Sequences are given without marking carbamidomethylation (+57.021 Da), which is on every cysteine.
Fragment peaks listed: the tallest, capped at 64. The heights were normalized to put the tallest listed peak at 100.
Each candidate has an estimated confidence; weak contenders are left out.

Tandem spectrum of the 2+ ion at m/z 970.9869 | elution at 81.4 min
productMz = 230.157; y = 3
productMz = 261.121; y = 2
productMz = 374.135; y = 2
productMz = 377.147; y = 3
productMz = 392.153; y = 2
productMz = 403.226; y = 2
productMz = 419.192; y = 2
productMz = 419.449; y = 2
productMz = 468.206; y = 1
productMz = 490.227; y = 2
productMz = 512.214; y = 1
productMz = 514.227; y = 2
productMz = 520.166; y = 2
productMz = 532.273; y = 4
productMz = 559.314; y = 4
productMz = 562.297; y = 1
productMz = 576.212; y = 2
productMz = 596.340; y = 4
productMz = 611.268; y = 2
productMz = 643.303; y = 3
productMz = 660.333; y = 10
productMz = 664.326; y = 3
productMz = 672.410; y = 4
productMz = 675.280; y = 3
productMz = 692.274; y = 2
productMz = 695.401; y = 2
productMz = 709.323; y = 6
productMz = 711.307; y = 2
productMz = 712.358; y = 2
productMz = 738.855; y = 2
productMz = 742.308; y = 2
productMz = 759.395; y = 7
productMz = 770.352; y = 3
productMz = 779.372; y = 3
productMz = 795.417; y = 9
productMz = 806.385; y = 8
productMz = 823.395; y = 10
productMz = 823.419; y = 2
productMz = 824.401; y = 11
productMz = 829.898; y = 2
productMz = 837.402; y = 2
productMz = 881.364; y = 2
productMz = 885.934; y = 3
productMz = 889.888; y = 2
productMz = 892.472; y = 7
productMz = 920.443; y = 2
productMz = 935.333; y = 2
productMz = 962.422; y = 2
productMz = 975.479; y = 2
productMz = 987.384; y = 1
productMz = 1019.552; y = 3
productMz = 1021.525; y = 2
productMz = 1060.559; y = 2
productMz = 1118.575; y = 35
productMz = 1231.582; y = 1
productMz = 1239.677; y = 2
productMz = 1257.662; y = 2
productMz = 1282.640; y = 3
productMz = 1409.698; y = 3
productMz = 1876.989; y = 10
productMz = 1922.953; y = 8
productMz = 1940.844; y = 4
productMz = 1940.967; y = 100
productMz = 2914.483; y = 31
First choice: LGLTM(ox)QYPEGYLEALAR
Certainty: high
Calculated mass: 1939.9713 Da; Organism: Bos taurus; Neutral mass: 1939.959 Da; Stretches of unproven order: L1-G2, L3-M5, G10-Y11, E13-R17
Fragment ions:
productMz = 230.157; y = 3; assignment = unknown
productMz = 261.121; y = 2; assignment = unknown
productMz = 374.135; y = 2; assignment = unknown
productMz = 377.147; y = 3; assignment = TM(ox)Q internal
productMz = 392.153; y = 2; assignment = unknown
productMz = 403.226; y = 2; assignment = unknown
productMz = 419.192; y = 2; assignment = GLTM(ox) internal
productMz = 419.449; y = 2; assignment = unknown
productMz = 468.206; y = 1; assignment = unknown
productMz = 490.227; y = 2; assignment = LTM(ox)Q internal
productMz = 512.214; y = 1; assignment = unknown
productMz = 514.227; y = 2; assignment = unknown
productMz = 520.166; y = 2; assignment = unknown
productMz = 532.273; y = 4; assignment = b5
productMz = 559.314; y = 4; assignment = y5
productMz = 562.297; y = 1; assignment = unknown
productMz = 576.212; y = 2; assignment = unknown
productMz = 596.340; y = 4; assignment = unknown
productMz = 611.268; y = 2; assignment = unknown
productMz = 643.303; y = 3; assignment = b6-NH3
productMz = 660.333; y = 10; assignment = b6
productMz = 664.326; y = 3; assignment = unknown
productMz = 672.410; y = 4; assignment = y6
productMz = 675.280; y = 3; assignment = unknown
productMz = 692.274; y = 2; assignment = unknown
productMz = 695.401; y = 2; assignment = unknown
productMz = 709.323; y = 6; assignment = unknown
productMz = 711.307; y = 2; assignment = unknown
productMz = 712.358; y = 2; assignment = unknown
productMz = 738.855; y = 2; assignment = unknown
productMz = 742.308; y = 2; assignment = unknown
productMz = 759.395; y = 7; assignment = b7-CH4SO
productMz = 770.352; y = 3; assignment = y13-NH3++
productMz = 779.372; y = 3; assignment = unknown
productMz = 795.417; y = 9; assignment = unknown
productMz = 806.385; y = 8; assignment = unknown
productMz = 823.395; y = 10; assignment = b7
productMz = 823.419; y = 2; assignment = unknown
productMz = 824.401; y = 11; assignment = b7 13C
productMz = 829.898; y = 2; assignment = unknown
productMz = 837.402; y = 2; assignment = unknown
productMz = 881.364; y = 2; assignment = unknown
productMz = 885.934; y = 3; assignment = y15++
productMz = 889.888; y = 2; assignment = unknown
productMz = 892.472; y = 7; assignment = y8
productMz = 920.443; y = 2; assignment = b8
productMz = 935.333; y = 2; assignment = unknown
productMz = 962.422; y = 2; assignment = unknown
productMz = 975.479; y = 2; assignment = unknown
productMz = 987.384; y = 1; assignment = unknown
productMz = 1019.552; y = 3; assignment = unknown
productMz = 1021.525; y = 2; assignment = y9
productMz = 1060.559; y = 2; assignment = unknown
productMz = 1118.575; y = 35; assignment = y10
productMz = 1231.582; y = 1; assignment = unknown
productMz = 1239.677; y = 2; assignment = unknown
productMz = 1257.662; y = 2; assignment = unknown
productMz = 1282.640; y = 3; assignment = unknown
productMz = 1409.698; y = 3; assignment = y12
productMz = 1876.989; y = 10; assignment = unknown
productMz = 1922.953; y = 8; assignment = unknown
productMz = 1940.844; y = 4; assignment = unknown
productMz = 1940.967; y = 100; assignment = precursor
productMz = 2914.483; y = 31; assignment = unknown

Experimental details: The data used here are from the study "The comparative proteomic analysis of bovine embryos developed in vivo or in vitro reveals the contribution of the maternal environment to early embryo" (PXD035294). Derived from Bos taurus. The study compares the proteome of bovine embryos developed in vivo (recovered from superovulated, inseminated donors) with embryos produced in vitro, to assess the maternal contribution to early development. Pools of 4 grade-1 embryos at five stages (4-6 cell, 8-12 cell, morula, compact morula, blastocyst) were analysed by label-free quantitative nanoLC-MS/MS, with 3-4 pools per origin and stage. Cleaved with trypsin. The spectra were recorded on timsTOF.